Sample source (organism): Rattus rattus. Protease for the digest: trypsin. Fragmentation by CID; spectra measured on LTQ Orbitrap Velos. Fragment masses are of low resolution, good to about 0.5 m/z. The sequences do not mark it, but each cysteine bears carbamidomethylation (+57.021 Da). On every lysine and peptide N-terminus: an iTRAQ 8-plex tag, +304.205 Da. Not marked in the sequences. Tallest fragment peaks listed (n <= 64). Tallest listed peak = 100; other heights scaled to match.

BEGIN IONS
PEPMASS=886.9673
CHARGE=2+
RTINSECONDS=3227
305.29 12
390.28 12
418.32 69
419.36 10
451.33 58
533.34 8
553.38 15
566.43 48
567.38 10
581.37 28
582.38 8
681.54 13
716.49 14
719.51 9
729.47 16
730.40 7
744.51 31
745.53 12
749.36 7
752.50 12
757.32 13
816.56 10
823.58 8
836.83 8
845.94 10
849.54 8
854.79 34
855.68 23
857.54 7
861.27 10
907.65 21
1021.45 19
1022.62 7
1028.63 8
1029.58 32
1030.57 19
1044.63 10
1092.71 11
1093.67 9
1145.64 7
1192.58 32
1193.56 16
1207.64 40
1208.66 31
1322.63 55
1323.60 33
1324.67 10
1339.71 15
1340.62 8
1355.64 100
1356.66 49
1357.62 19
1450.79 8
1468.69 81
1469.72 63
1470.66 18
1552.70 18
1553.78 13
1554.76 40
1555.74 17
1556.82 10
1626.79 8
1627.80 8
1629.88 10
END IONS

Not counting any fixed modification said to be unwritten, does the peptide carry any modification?
No.

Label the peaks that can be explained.
- y1 +K, 451.33
- y2 +D, 566.43
- y3 +D, 681.54
- y4 +A, 752.50
- y6 +YN, 1029.58
- y7 +Y, 1192.58
- y8 +Y, 1355.64
- b1 +I, 418.32
- b2 +Y, 581.37
- b3 +Y, 744.51
- b4 +Y, 907.65
- b5 +N, 1021.45
- b6 +A, 1092.71
- b7 +D, 1207.64
- b8 +D, 1322.63
- y5-NH3, 849.54
- a1, 390.28
- a2, 553.38
- a3, 716.49
- b1 13C, 419.36
- y2 13C, 567.38
- b2 13C, 582.38
- b3 13C, 745.53
- b5 13C, 1022.62
- y6 13C, 1030.57
- b6 13C, 1093.67
- y7 13C, 1193.56
- b7 13C, 1208.66
- b8 13C, 1323.60
- y8 13C, 1356.66

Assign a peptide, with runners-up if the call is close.
* IYYYNADDK | high, 99%